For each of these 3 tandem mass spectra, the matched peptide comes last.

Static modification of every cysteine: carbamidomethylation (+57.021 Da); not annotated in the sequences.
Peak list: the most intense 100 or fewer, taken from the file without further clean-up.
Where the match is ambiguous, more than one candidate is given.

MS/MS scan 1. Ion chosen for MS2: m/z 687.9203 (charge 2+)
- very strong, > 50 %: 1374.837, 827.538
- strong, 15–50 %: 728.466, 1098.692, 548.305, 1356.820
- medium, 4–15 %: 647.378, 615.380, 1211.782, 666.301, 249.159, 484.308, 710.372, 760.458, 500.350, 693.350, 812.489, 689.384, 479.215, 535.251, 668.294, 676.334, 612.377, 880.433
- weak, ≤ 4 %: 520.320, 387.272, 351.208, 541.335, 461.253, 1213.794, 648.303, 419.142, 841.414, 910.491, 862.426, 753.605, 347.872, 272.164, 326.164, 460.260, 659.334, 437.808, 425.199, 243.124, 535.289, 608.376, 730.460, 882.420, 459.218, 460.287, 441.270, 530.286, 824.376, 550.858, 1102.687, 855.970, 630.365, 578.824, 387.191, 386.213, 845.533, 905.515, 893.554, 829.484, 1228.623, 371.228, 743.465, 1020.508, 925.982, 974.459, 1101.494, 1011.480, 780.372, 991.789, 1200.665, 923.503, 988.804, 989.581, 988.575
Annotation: 249.159 (a2) | 371.228 (int GK[+86.0368]V) | 387.272 (y3) | 441.270 (int VLDL) | 500.350 (y4) | 541.335 (y9-NH3 2+) | 548.305 (b4) | 615.380 (y5) | 647.378 (b5) | 728.466 (y6) | 760.458 (b6) | 827.538 (y7) | 988.575 (b8) | 1098.692 (y9) | 1211.782 (y10) | 1374.837 (precursor)
Proposed sequence: YLGK[+86.0368]VLDLVLR
ID confidence: 90%
Modifications: hydroxyisobutyrylation on K4 | Precursor error: -1.6 ppm | Order not shown by the fragments: G3-K4, V9-R11

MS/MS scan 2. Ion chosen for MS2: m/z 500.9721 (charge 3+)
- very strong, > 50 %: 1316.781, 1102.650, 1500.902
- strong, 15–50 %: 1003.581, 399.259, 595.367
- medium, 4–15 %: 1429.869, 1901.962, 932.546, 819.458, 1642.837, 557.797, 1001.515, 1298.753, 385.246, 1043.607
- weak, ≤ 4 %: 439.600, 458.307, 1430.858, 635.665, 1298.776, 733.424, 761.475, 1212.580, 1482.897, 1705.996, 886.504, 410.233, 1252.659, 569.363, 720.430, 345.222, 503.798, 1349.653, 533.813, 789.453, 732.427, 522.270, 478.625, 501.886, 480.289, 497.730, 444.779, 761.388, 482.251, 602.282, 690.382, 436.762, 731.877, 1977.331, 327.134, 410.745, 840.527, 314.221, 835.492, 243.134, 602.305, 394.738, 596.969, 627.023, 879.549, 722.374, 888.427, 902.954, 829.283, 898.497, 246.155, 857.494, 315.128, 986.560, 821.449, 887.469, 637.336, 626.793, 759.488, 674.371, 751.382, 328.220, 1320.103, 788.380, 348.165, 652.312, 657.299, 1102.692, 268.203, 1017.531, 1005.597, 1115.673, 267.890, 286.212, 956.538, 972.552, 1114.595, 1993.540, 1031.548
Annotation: 246.155 (y2) | 345.222 (y3) | 385.246 (b7 2+) | 399.259 (b3) | 410.233 (y7 2+) | 439.600 (y11 3+) | 458.307 (y4) | 569.363 (b5) | 595.367 (y5) | 732.427 (y6) | 819.458 (y7) | 932.546 (y8) | 986.560 (y9-NH3) | 1003.581 (y9) | 1043.607 (b9) | 1102.650 (y10) | 1298.776 (y11-H2O) | 1316.781 (y11) | 1429.869 (y12) | 1500.902 (precursor)
Proposed sequence: ALK[+86.0368]VALSHHLVAR
ID confidence: 90%
Modifications: hydroxyisobutyrylation on K3 | Precursor error: +0.6 ppm | Order not shown by the fragments: A12-R13

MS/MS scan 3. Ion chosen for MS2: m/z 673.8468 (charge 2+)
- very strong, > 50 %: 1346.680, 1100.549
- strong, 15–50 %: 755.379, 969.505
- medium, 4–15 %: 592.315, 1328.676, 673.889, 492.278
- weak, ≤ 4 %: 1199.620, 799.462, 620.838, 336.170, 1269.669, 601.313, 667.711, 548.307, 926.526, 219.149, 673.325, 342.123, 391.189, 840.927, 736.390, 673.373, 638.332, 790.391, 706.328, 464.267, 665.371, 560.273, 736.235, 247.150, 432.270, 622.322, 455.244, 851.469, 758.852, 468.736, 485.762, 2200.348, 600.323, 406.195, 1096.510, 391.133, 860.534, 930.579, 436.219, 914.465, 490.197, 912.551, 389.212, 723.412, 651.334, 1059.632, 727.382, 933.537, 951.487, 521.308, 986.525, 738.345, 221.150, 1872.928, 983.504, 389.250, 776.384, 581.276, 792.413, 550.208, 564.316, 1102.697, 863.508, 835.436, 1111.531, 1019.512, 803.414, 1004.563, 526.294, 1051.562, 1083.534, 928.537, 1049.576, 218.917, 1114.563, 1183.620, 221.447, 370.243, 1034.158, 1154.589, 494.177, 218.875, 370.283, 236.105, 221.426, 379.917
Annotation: 219.149 (a2) | 592.315 (b4) | 727.382 (a5) | 738.345 (b5-NH3) | 755.379 (b5) | 951.487 (y7-H2O) | 969.505 (y7) | 1083.534 (y8-NH3) | 1096.510 (b8-NH3) | 1100.549 (y8) | 1199.620 (y9) | 1346.680 (precursor)
Proposed sequence: FVMK[+86.0368]YNLMSK
ID confidence: 90%
Modifications: hydroxyisobutyrylation on K4 | Precursor error: +1.2 ppm | Order not shown by the fragments: N6-K10

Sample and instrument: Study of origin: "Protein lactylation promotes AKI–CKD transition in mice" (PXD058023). Sample origin: Mus musculus. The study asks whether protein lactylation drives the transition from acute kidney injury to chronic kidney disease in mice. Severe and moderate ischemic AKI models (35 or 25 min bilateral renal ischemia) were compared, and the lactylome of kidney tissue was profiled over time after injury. Digestion enzyme: trypsin. The mass spectrometer used for acquisition was timsTOF Pro. Fragment peaks have been charge-reduced to 1+ wherever their charge could be determined.